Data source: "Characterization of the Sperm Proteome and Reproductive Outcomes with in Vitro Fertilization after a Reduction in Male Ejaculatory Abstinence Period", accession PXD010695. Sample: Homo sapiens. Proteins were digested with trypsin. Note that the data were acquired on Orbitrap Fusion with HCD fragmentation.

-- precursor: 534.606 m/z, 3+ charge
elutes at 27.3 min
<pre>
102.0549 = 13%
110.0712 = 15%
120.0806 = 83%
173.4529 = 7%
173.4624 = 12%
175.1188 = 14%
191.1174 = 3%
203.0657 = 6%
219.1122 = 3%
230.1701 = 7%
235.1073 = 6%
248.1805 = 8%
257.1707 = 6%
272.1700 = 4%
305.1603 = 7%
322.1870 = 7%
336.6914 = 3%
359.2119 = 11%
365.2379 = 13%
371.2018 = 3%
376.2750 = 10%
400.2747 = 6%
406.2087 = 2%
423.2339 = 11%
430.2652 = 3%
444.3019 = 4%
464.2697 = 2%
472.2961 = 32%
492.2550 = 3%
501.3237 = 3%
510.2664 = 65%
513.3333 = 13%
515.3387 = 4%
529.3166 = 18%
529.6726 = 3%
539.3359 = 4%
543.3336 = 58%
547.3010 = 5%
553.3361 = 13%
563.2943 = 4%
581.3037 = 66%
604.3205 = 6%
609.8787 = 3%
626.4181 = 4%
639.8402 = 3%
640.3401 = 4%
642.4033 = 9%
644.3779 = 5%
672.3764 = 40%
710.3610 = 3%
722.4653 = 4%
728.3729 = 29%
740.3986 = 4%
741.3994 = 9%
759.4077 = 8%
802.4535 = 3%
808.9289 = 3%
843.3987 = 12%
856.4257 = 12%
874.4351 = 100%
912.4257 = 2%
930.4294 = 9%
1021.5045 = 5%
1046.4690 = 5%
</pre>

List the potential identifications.
(tmt)-ELAESDFASTFR (prob. 99%)

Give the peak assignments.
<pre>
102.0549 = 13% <imm(E)>
110.0712 = 15% <n/a>
120.0806 = 83% <imm(F)>
173.4529 = 7% <n/a>
173.4624 = 12% <n/a>
175.1188 = 14% <y1+>
191.1174 = 3% <internal-FA-CO>
203.0657 = 6% <internal-SD>
219.1122 = 3% <internal-FA>
230.1701 = 7% <intact tag>
235.1073 = 6% <n/a>
248.1805 = 8% <n/a>
257.1707 = 6% <n/a>
272.1700 = 4% <n/a>
305.1603 = 7% <y2-NH3+>
322.1870 = 7% <y2+>
336.6914 = 3% <n/a>
359.2119 = 11% <b1+>
365.2379 = 13% <n/a>
371.2018 = 3% <n/a>
376.2750 = 10% <n/a>
400.2747 = 6% <n/a>
406.2087 = 2% <y3-NH3+>
423.2339 = 11% <y3+>
430.2652 = 3% <n/a>
444.3019 = 4% <a2+>
464.2697 = 2% <n/a>
472.2961 = 32% <b2+>
492.2550 = 3% <y4-H2O+>
501.3237 = 3% <n/a>
510.2664 = 65% <y4+>
513.3333 = 13% <n/a>
515.3387 = 4% <a3+>
529.3166 = 18% <n/a>
529.6726 = 3% <n/a>
539.3359 = 4% <n/a>
543.3336 = 58% <b3+>
547.3010 = 5% <n/a>
553.3361 = 13% <n/a>
563.2943 = 4% <y5-H2O+>
581.3037 = 66% <y5+>
604.3205 = 6% <n/a>
609.8787 = 3% <n/a>
626.4181 = 4% <n/a>
639.8402 = 3% <n/a>
640.3401 = 4% <n/a>
642.4033 = 9% <n/a>
644.3779 = 5% <a4+>
672.3764 = 40% <b4+>
710.3610 = 3% <y6-H2O+>
722.4653 = 4% <n/a>
728.3729 = 29% <y6+>
740.3986 = 4% <n/a>
741.3994 = 9% <b5-H2O+>
759.4077 = 8% <b5+>
802.4535 = 3% <n/a>
808.9289 = 3% <n/a>
843.3987 = 12% <y7+>
856.4257 = 12% <b6-H2O+>
874.4351 = 100% <b6+>
912.4257 = 2% <y8-H2O+>
930.4294 = 9% <y8+>
1021.5045 = 5% <b7+>
1046.4690 = 5% <n/a>
</pre>

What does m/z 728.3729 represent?
For m/z 728.3729, the assignment is y6+: the last 6 residues (FASTFR), charge 1+.

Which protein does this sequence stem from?
COP9 signalosome complex subunit 7a (COPS7A, Q9UBW8), residues 54 to 65.

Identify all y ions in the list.
y1, y2, y3, y4, y5, y6, y7 and y8.

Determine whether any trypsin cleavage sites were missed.
No, none.